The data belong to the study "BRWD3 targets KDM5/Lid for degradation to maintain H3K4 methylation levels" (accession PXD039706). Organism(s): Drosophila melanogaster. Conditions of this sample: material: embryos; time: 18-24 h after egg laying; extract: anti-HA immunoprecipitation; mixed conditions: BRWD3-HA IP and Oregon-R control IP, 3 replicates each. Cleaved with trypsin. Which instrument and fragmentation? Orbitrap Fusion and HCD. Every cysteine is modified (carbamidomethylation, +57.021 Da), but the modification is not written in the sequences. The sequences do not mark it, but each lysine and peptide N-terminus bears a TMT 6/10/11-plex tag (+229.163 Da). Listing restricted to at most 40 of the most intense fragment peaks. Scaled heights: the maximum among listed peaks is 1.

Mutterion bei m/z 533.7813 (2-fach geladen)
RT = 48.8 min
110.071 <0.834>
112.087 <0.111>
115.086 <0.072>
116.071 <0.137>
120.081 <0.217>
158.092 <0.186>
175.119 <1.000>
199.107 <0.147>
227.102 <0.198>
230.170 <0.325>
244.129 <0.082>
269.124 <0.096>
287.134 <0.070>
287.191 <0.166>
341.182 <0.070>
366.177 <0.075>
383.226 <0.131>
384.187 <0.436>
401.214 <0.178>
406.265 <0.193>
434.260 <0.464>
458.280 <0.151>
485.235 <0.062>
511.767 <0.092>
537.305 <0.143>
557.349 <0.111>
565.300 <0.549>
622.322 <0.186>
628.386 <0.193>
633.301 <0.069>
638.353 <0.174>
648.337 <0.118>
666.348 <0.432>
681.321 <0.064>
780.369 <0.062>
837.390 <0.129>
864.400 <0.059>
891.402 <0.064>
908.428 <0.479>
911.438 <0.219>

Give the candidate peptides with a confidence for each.
- GFMTPER - firm, 99%

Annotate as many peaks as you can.
mz,ion
175.12,y1
565.30,b3
434.26,b2
384.19,y3-NH3
666.35,b4
230.17,intact tag
120.08,imm F
227.10,PE internal
406.27,a2
158.09,y1-NH3
401.21,y3
638.35,a4
287.19,b1
199.11,TP internal
537.31,a3
648.34,b4-H2O
112.09,imm R-NH3
287.13,y2-NH3
633.30,y5
780.37,y6
485.24,y4-NH3

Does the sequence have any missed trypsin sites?
No missed sites.

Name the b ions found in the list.
b1, b2, b3 and b4.